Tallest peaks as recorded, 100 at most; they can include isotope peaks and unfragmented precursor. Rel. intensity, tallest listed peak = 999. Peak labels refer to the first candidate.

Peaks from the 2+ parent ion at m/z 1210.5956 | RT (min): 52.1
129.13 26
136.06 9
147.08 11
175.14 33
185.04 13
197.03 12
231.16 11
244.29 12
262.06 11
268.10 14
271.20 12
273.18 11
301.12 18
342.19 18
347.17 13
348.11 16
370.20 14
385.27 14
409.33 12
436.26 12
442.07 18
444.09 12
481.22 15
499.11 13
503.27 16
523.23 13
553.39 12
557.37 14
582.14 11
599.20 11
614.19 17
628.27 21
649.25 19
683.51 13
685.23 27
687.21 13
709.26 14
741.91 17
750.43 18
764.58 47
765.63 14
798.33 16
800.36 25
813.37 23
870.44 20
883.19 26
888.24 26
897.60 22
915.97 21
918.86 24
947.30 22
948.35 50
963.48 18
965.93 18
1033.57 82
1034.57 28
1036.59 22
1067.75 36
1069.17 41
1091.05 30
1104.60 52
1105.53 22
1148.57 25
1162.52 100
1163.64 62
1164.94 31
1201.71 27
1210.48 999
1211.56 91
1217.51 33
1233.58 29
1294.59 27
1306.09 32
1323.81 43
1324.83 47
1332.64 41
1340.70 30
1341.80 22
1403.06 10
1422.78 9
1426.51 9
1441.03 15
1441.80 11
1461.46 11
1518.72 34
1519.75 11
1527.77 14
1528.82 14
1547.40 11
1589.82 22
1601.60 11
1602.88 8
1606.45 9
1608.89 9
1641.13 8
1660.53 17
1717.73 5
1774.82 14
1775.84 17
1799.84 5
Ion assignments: 147.08 y1+, 649.25 y5+, 750.43 y6+, 1033.57 y9+, 1104.60 y10+, 1233.58 y11+, 1332.64 y12+, 1518.72 y14+, 1589.82 y15+, 1717.73 y17+, 1774.82 y18+, 370.20 b5+, 499.11 b6+, 129.13 y1-H2O+, 481.22 b6-H2O+, 628.27 b7-H2O+, 685.23 b8-H2O+, 813.37 b10-H2O+, 271.20 a4+, 342.19 a5+, 1201.71 prec-H2O++, 1034.57 y9+ 13C, 1105.53 y10+ 13C, 1519.75 y14+ 13C, 1775.84 y18+ 13C
Best candidate: GLGAAEFGGAAGEVEAPGETFAQRK (prob. 99%)
Modifications: none; Elemental formula: C105H162N30O36; Calculated mass: 2419.1768 Da; Error: -0.1 ppm; Share of listed intensity explained: 19%; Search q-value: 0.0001; Protein: Polymerase (RNA) II (DNA directed) polypeptide M (Polr2m, A0A3B2WBC6); Species: Mus musculus; Measured neutral mass: 2419.177 Da

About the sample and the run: Protein digestion was performed with trypsin. Run on Orbitrap Fusion, fragmented with HCD. MS2 resolution: low (0.5 m/z tolerance).